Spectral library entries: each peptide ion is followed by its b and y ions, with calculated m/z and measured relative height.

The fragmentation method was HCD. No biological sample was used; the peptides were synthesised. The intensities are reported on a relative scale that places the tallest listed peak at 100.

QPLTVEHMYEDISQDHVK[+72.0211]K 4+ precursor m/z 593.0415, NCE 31
{147.113, 100.0} "y1"
{226.119, 15.4} "b2"
{292.182, 16.6} "y4²⁺"
{347.229, 48.2} "y2"
{349.695, 3.8} "y5²⁺"
{413.725, 2.8} "y6²⁺"
{424.214, 14.1} "y10³⁺"
{446.297, 31.4} "y3"
{457.241, 35.1} "y7²⁺"
{478.568, 4.3} "y11³⁺"
{513.783, 35.7} "y8²⁺"
{522.249, 8.1} "y12³⁺"
{539.319, 7.7} "b5"
{567.935, 30.1} "y13³⁺"
{571.296, 67.0} "y9²⁺"
{583.356, 18.8} "y4"
{610.949, 9.5} "y14³⁺"
{635.817, 20.5} "y10²⁺"
{643.972, 15.7} "y15³⁺"
{668.361, 2.0} "b6"
{672.300, 7.2} "b11²⁺"
{677.654, 33.0} "y16³⁺"
{698.383, 40.6} "y5"
{717.349, 89.6} "y11²⁺"
{728.842, 3.0} "b12²⁺"
{782.869, 39.0} "y12²⁺"
{826.442, 22.9} "y6"
{851.399, 11.6} "y13²⁺"
{913.474, 40.2} "y7"
{965.454, 15.6} "y15²⁺"
{1026.558, 3.9} "y8"
{1099.524, 1.0} "b9"
{1141.585, 1.7} "y9"
{1270.627, 3.0} "y10"
{1433.691, 6.8} "y11"

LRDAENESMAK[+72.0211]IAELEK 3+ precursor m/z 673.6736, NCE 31
{147.113, 45.6} "y1"
{276.155, 27.3} "y2"
{350.175, 15.5} "b6²⁺"
{351.705, 0.7} "y6²⁺"
{389.239, 27.1} "y3"
{414.696, 11.2} "b7²⁺"
{451.763, 13.4} "y7²⁺"
{456.257, 14.7} "b4"
{458.212, 17.7} "b8²⁺"
{487.282, 14.1} "y8²⁺"
{518.282, 36.0} "y4"
{523.732, 2.4} "b9²⁺"
{552.802, 2.6} "y9²⁺"
{585.299, 31.6} "b5"
{589.319, 97.9} "y5"
{659.309, 5.1} "b11²⁺"
{699.342, 35.4} "b6"
{702.403, 100.0} "y6"
{715.851, 1.2} "b12²⁺"
{782.382, 0.6} "y13²⁺"
{815.891, 1.7} "b14²⁺"
{828.385, 39.6} "b7"
{872.433, 2.8} "b15²⁺"
{902.519, 70.1} "y7"
{915.417, 50.9} "b8"
{936.954, 1.8} "b16²⁺"
{973.556, 64.9} "y8"
{1046.457, 22.6} "b9"
{1104.597, 21.9} "y9"
{1117.494, 36.9} "b10"
{1191.629, 9.8} "y10"
{1317.610, 9.3} "b11"
{1430.694, 0.9} "b12"
{1630.774, 0.5} "b14"
{1749.821, 1.0} "y15"

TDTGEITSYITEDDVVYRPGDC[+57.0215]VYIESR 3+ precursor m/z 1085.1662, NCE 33
{175.119, 49.0} "y1"
{217.082, 34.0} "b2"
{262.151, 41.2} "y2"
{856.925, 28.5} "y14²⁺"
{914.438, 37.9} "y15²⁺"
{926.440, 29.9} "y7"
{1086.997, 31.2} "y18²⁺"
{1143.539, 34.1} "y19²⁺"
{1225.071, 38.8} "y20²⁺"
{1268.587, 80.5} "y21²⁺"
{1311.595, 32.9} "b12"
{1319.110, 100.0} "y22²⁺"
{1375.653, 40.3} "y23²⁺"

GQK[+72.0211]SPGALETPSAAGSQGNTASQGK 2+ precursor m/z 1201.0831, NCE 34
{332.193, 18.4} "y3"
{386.203, 51.9} "b3"
{419.225, 33.0} "y4"
{762.374, 24.4} "y8"
{1034.486, 26.3} "y11"
{1035.490, 26.0} "b22²⁺"
{1105.523, 30.3} "y12"
{1360.645, 100.0} "y15"
{1461.693, 23.4} "y16"

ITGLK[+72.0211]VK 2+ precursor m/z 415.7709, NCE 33
{147.113, 58.5} "y1"
{215.139, 25.2} "b2"
{246.181, 96.7} "y2"
{272.160, 7.3} "b3"
{446.297, 41.5} "y3"
{559.381, 13.2} "y4"
{616.403, 86.8} "y5"
{717.451, 100.0} "y6"

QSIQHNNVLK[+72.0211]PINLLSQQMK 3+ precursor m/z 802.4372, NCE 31
{147.113, 96.8} "y1"
{216.098, 20.7} "b2"
{278.153, 8.9} "y2"
{329.182, 9.8} "b3"
{406.212, 21.0} "y3"
{411.696, 10.8} "b7²⁺"
{461.230, 27.6} "b8²⁺"
{534.270, 10.4} "y4"
{586.329, 41.8} "y10²⁺"
{594.299, 2.9} "b5"
{621.302, 45.5} "y5"
{734.387, 29.4} "y6"
{779.920, 13.0} "b13²⁺"
{792.463, 5.3} "y13²⁺"
{822.385, 12.8} "b7"
{847.471, 13.5} "y7"
{906.506, 2.6} "y15²⁺"
{921.454, 60.0} "b8"
{961.514, 41.7} "y8"
{1000.550, 5.1} "b17²⁺"
{1034.538, 52.2} "b9"
{1074.598, 14.6} "y9"
{1171.650, 100.0} "y10"
{1234.654, 10.6} "b10"
{1444.791, 2.4} "b12"

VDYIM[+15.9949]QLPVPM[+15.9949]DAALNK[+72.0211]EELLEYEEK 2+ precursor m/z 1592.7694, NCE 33
{378.166, 84.6} "b3"
{568.261, 36.7} "y4"
{810.388, 55.6} "y6"
{879.428, 100.0} "b7"
{1495.716, 46.2} "y11"

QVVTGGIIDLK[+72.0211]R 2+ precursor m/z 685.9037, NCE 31
{175.119, 100.0} "y1"
{228.134, 36.7} "b2"
{327.203, 14.4} "b3"
{375.235, 2.5} "y2"
{415.261, 0.2} "y6²⁺"
{428.250, 53.0} "b4"
{443.771, 0.7} "y7²⁺"
{485.272, 1.4} "b5"
{488.319, 9.7} "y3"
{522.806, 0.1} "y9²⁺"
{542.293, 3.9} "b6"
{603.346, 9.0} "y4"
{716.430, 12.9} "y5"
{829.514, 5.0} "y6"
{886.536, 16.8} "y7"
{943.557, 21.2} "y8"
{996.572, 44.7} "b10"
{1044.605, 22.6} "y9"
{1242.742, 0.1} "y11"

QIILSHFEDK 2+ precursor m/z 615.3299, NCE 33
{147.113, 100.0} "y1"
{242.150, 49.4} "b2"
{262.140, 22.1} "y2"
{538.251, 18.2} "y4"
{762.342, 34.5} "y6"
{875.426, 17.4} "y7"
{988.510, 62.2} "y8"
{1101.594, 23.5} "y9"

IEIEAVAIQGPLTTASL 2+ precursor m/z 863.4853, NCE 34
{132.102, 9.9} "y1"
{219.134, 41.8} "y2"
{243.134, 100.0} "b2"
{290.171, 5.4} "y3"
{356.218, 19.3} "b3"
{391.219, 3.8} "y4"
{485.261, 8.4} "b4"
{492.266, 3.2} "y5"
{556.298, 24.8} "b5"
{655.366, 21.2} "b6"
{702.403, 9.4} "y7"
{726.403, 33.3} "b7"
{759.425, 15.6} "y8"
{839.487, 10.7} "b8"
{887.483, 8.8} "y9"
{1024.567, 9.8} "b10"

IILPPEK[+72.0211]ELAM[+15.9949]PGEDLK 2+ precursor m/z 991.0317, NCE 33
{147.113, 32.3} "y1"
{227.175, 100.0} "b2"
{260.197, 41.3} "y2"
{340.259, 8.5} "b3"
{375.224, 18.5} "y3"
{658.341, 76.7} "y6"
{772.879, 7.0} "y13²⁺"
{805.376, 10.5} "y7"
{821.406, 68.5} "y14²⁺"
{876.413, 7.9} "y8"
{989.497, 7.9} "y9"
{1118.540, 7.1} "y10"
{1544.751, 8.2} "y13"
{1641.804, 10.0} "y14"

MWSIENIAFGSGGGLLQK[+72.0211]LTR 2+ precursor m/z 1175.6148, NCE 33
{175.119, 20.6} "y1"
{405.159, 21.8} "b3"
{1201.690, 24.4} "y11"
{1258.711, 95.4} "y12"
{1405.780, 80.9} "y13"
{1476.817, 100.0} "y14"
{1589.901, 17.4} "y15"

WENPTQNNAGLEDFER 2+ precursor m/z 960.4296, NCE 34
{175.119, 53.3} "y1"
{304.162, 13.4} "y2"
{316.129, 69.9} "b2"
{430.172, 28.3} "b3"
{451.230, 74.6} "y3"
{566.257, 43.5} "y4"
{628.273, 2.7} "b5"
{695.299, 41.4} "y5"
{697.321, 3.1} "y12²⁺"
{745.847, 24.1} "y13²⁺"
{756.331, 4.4} "b6"
{802.869, 5.8} "y14²⁺"
{808.384, 23.9} "y6"
{865.405, 96.4} "y7"
{936.442, 57.9} "y8"
{1050.485, 52.1} "y9"
{1164.528, 100.0} "y10"
{1292.587, 41.6} "y11"
{1393.634, 33.1} "y12"
{1490.687, 99.7} "y13"
{1604.730, 22.2} "y14"
{1733.773, 5.2} "y15"
{1745.740, 11.3} "b15"